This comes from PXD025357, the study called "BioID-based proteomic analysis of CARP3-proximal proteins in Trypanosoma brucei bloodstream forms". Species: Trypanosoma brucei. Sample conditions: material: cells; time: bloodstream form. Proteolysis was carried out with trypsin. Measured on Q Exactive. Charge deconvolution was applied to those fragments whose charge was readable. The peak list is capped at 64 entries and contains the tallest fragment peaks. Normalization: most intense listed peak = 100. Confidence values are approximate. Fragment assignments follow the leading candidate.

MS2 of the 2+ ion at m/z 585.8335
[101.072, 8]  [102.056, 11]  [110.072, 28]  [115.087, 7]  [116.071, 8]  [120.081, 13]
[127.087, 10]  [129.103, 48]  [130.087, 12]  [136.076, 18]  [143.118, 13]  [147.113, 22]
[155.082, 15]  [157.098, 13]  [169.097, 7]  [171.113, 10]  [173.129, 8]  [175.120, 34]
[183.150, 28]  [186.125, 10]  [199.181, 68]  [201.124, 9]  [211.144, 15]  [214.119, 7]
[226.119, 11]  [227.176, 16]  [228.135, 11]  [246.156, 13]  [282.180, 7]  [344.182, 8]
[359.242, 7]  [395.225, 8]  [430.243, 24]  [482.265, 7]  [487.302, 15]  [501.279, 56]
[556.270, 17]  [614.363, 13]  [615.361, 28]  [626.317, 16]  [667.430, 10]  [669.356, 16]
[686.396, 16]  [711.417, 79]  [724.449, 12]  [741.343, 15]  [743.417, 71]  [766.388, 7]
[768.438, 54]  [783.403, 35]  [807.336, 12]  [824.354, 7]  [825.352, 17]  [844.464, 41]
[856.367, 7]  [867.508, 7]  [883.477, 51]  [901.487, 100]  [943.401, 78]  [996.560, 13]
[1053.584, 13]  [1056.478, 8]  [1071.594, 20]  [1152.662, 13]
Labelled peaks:
mz,ion
901.49,y9
743.42,y7
883.48,y9-H2O
129.10,a2
844.46,y8
175.12,y1
615.36,y5
1071.59,y11
686.40,y6
487.30,y4
157.10,b2
1053.58,y11-H2O
996.56,b11
246.16,y2
228.14,GLG internal
101.07,Q immonium
359.24,y3
Candidate sequences:
  VGLGTGAQQLAR	0.99
Calculated mass: 1169.6517 Da
Error: +0.7 ppm
Share of listed intensity explained: 36%
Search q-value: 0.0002
Species: Trypanosoma brucei
Order taken from the database: none